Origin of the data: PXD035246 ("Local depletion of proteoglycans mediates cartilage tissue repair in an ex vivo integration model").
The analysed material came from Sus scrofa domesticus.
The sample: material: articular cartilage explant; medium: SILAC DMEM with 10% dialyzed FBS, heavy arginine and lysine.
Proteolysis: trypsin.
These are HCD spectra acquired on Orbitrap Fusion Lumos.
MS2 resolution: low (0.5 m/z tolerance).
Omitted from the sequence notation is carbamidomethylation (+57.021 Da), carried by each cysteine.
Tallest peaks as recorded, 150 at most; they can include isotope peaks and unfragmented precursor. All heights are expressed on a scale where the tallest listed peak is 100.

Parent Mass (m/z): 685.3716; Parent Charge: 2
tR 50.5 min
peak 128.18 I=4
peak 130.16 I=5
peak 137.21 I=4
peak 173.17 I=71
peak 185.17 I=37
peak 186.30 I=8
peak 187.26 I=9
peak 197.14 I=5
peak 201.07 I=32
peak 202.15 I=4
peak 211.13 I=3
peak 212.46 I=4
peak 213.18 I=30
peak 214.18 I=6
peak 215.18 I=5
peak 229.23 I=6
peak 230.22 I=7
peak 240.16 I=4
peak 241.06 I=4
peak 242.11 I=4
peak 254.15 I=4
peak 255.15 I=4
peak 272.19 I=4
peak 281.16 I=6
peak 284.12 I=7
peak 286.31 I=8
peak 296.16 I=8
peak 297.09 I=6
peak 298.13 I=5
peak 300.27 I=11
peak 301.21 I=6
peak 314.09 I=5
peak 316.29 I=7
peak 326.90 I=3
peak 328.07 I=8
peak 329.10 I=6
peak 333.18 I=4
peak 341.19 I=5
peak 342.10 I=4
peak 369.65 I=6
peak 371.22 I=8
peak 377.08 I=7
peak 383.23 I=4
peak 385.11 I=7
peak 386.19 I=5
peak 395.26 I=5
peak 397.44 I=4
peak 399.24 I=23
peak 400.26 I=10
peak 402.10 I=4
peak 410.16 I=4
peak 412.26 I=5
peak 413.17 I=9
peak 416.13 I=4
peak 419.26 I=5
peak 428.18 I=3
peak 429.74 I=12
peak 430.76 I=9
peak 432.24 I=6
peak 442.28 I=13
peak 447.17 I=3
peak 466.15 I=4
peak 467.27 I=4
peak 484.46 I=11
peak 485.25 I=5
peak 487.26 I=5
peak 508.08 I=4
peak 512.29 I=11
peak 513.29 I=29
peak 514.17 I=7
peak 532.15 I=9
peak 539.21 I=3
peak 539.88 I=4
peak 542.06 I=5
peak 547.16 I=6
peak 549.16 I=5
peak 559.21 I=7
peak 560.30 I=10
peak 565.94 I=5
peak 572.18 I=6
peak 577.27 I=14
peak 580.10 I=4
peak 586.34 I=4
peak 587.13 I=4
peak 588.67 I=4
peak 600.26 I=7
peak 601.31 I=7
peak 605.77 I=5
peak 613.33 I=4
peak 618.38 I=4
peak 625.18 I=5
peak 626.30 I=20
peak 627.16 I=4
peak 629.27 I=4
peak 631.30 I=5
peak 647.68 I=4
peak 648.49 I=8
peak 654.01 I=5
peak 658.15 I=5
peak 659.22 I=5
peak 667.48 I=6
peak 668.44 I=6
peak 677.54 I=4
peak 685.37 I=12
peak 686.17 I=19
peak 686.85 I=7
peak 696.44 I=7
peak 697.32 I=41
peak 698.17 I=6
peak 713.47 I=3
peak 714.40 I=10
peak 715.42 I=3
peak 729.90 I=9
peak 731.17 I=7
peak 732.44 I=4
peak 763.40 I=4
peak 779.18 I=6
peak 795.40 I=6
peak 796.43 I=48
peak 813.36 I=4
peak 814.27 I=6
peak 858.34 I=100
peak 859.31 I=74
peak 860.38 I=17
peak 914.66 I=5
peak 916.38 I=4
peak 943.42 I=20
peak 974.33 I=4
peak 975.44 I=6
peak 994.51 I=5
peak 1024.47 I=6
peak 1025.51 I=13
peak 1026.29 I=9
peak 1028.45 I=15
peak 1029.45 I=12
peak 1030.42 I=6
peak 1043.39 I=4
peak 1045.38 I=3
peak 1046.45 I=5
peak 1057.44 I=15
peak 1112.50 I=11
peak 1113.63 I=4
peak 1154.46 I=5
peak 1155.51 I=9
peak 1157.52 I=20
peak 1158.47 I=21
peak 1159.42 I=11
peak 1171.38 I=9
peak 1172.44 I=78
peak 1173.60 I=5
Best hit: IVEGLPINDFSR[Label:13C(6)15N(4)]
Assignment confidence: very high
Theoretical neutral mass: 1368.7277 Da
Precursor error: +0.7 ppm
Bonds covered: 6 of 11
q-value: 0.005
Observed mass: 1368.729 Da
Residues the ladder does not order: I1-V2, P6-D9, S11-R12
Annotated peaks: 185.17: y1 or a2; 213.18: b2; 272.19: y2; 314.09: a3; 371.22: a4; 399.24: b4; 419.26: y3; 429.74: y7^2; 512.29: b5; 858.34: y7; 1028.45: y9; 1029.45: y9 M+1; 1157.52: y10